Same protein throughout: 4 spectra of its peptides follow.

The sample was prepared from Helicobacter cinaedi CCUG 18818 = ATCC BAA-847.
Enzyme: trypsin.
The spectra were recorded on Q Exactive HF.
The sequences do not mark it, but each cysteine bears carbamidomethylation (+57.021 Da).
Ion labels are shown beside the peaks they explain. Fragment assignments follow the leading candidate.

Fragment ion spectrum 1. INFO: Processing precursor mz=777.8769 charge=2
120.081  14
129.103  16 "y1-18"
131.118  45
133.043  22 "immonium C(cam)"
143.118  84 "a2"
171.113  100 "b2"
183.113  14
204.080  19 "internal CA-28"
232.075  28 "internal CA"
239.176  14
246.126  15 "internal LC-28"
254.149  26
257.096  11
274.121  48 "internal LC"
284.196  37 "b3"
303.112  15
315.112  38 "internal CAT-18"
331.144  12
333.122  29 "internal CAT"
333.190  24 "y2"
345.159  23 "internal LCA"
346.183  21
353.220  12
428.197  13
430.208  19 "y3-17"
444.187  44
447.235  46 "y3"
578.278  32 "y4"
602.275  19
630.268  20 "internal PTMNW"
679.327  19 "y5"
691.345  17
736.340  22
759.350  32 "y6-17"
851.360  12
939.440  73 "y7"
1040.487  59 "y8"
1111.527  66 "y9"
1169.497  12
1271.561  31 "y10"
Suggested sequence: AVLCATYPTMNWK, probability 99%
Apparently also in the isolation window: DYKGQVVELQGNFDFQDGNR, 3+, precursor 777.03. Ions: y3 at 346.183 | b6 at 691.345 | y6 at 736.340 | y7 at 851.360 | y10 at 1169.497

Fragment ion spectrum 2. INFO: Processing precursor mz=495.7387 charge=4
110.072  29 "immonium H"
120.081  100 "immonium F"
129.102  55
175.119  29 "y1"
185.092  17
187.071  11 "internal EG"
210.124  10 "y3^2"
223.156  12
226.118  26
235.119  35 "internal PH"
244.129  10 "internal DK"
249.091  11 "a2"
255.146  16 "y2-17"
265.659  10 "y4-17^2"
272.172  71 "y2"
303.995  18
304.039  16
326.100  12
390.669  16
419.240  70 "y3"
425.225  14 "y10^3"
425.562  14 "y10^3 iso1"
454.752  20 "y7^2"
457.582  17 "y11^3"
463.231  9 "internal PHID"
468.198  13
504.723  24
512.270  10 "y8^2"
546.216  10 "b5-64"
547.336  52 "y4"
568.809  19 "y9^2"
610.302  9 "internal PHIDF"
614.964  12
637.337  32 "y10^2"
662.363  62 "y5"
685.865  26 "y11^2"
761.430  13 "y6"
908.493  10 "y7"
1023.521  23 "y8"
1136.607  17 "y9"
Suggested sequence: M(ox)EGEFPHIDFVDKFPR, probability 99%

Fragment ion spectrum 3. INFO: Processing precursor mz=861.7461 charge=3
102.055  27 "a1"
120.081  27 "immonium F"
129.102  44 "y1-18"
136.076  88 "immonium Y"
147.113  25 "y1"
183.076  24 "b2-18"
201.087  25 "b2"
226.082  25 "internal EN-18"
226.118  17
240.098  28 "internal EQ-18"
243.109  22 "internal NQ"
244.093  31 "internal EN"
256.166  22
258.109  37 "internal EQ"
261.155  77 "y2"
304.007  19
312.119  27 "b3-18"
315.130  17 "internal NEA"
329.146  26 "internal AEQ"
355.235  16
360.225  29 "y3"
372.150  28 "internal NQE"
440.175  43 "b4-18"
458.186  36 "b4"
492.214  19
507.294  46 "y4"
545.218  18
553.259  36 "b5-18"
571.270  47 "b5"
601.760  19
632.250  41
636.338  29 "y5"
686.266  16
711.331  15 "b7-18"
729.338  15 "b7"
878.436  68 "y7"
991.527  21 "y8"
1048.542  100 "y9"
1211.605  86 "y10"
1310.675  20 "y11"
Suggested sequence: EAEQISATENEAVYGINQEFVNK, probability 99%

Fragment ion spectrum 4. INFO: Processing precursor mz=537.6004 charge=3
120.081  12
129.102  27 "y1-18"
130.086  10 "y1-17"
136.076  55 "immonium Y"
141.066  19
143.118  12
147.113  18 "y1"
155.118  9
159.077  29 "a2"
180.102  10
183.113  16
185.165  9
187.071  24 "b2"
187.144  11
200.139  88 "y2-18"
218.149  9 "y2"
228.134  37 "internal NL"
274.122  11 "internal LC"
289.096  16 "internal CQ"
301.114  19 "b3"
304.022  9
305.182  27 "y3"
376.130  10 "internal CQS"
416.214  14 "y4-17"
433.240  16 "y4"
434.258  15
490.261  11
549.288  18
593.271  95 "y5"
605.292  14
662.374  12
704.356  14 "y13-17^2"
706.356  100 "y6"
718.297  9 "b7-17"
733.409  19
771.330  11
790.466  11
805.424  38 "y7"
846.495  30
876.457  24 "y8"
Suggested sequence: GENLGTYAVLCQSAK, probability 99%

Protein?
2,3,4,5-tetrahydropyridine-2,6-dicarboxylate N-succinyltransferase (dapD, A0AAI8MPJ1).

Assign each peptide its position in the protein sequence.
AVLCATYPTMNWK (38-50), GENLGTYAVLCQSAK (51-65), EAEQISATENEAVYGINQEFVNK (66-88), MEGEFPHIDFVDKFPR (202-217).

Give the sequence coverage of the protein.
Of the 402 residues in the protein, the peptides cover 67, or 17%.